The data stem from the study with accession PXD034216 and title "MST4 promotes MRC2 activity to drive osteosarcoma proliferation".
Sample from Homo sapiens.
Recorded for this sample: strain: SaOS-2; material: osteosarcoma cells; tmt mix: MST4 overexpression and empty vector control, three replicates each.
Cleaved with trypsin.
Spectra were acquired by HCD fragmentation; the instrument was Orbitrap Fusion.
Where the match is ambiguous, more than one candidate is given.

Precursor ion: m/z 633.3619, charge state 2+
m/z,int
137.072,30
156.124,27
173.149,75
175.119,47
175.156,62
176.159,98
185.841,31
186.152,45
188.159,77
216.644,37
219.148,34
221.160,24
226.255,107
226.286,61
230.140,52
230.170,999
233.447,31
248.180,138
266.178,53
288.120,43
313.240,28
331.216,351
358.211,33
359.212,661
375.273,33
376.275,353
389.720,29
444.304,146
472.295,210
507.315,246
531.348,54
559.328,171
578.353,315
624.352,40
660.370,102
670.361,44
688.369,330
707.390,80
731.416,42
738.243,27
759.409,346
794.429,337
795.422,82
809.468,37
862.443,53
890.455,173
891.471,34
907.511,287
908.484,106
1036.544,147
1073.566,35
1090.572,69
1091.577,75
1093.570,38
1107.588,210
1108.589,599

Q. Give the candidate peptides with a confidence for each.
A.
1. (tmt)-EISEAMK(tmt)	very high, 99%

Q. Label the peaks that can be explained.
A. intact tag (230.17); b1 (359.21); y1 (376.28); a1 (331.22); b5 (759.41); y5 (794.43); b4 (688.37); y3 (578.35); y6 (907.51); y2 (507.32); b2 (472.30); b6 (890.46); b3 (559.33); a2 (444.30); y4 (707.39); b4-H2O (670.36); internal SEA (288.12); a5 (731.42); p-H2O(2+) (624.35)

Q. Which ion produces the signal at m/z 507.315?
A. The peak at m/z 507.315 is y2: the last 2 residues (MK), charge 1+.

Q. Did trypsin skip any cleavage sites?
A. No.

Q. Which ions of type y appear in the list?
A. y1, y2, y3, y4, y5 and y6.